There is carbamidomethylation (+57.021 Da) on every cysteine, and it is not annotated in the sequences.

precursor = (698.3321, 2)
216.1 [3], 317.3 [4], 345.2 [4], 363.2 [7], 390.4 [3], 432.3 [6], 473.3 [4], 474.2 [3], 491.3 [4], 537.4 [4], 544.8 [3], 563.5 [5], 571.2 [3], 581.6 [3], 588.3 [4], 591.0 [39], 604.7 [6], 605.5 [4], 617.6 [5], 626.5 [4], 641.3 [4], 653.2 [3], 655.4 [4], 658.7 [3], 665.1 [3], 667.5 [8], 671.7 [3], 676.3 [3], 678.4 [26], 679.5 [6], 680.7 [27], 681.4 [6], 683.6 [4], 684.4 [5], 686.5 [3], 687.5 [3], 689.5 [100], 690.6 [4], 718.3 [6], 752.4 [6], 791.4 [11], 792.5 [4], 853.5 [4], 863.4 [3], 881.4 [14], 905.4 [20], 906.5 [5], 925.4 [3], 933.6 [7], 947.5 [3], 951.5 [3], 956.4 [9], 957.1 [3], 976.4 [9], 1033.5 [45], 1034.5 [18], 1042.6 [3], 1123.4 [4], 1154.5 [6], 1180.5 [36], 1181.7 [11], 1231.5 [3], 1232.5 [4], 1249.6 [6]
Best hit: NTFGANIDMDGIK (secure, 99%)
Mods: none
Molecular formula: C59H94N16O21S
Monoisotopic mass: 1394.6500 Da
Mass error: -0.3 ppm
Bond coverage: 10 of 12
Peak labels:
216.1 [3] (b2), 317.3 [4] (y3), 345.2 [4] (b3-H2O), 363.2 [7] (b3), 390.4 [3] (?), 432.3 [6] (y4), 473.3 [4] (b5-H2O), 474.2 [3] (?), 491.3 [4] (b5), 537.4 [4] (?), 544.8 [3] (?), 563.5 [5] (?), 571.2 [3] (?), 581.6 [3] (?), 588.3 [4] (b6-NH3), 591.0 [39] (y11++), 604.7 [6] (?), 605.5 [4] (?), 617.6 [5] (?), 626.5 [4] (?), 641.3 [4] (y12++), 653.2 [3] (?), 655.4 [4] (?), 658.7 [3] (?), 665.1 [3] (?), 667.5 [8] (?), 671.7 [3] (?), 676.3 [3] (?), 678.4 [26] (y6), 679.5 [6] (y6 iso1), 680.7 [27] (?), 681.4 [6] (?), 683.6 [4] (?), 684.4 [5] (?), 686.5 [3] (?), 687.5 [3] (?), 689.5 [100] (p-H2O++), 690.6 [4] (?), 718.3 [6] (b7), 752.4 [6] (?), 791.4 [11] (y7), 792.5 [4] (y7 iso1), 853.5 [4] (?), 863.4 [3] (?), 881.4 [14] (?), 905.4 [20] (y8), 906.5 [5] (y8 iso1), 925.4 [3] (?), 933.6 [7] (?), 947.5 [3] (b9-NH3), 951.5 [3] (?), 956.4 [9] (?), 957.1 [3] (?), 976.4 [9] (y9), 1033.5 [45] (y10), 1034.5 [18] (y10 iso1), 1042.6 [3] (?), 1123.4 [4] (?), 1154.5 [6] (?), 1180.5 [36] (y11), 1181.7 [11] (y11 iso1), 1231.5 [3] (b12-H2O), 1232.5 [4] (b12-NH3), 1249.6 [6] (b12)

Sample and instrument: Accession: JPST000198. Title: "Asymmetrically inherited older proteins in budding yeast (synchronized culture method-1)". Sample species: Saccharomyces cerevisiae. Recorded for this sample: material: daughter cells; treatment: alpha-factor synchronization; time: one cell cycle after G1 release; fraction: fraction 3. The digesting enzyme was trypsin. Spectra were acquired on LTQ Orbitrap. Fragment masses are of low resolution, good to about 0.5 m/z.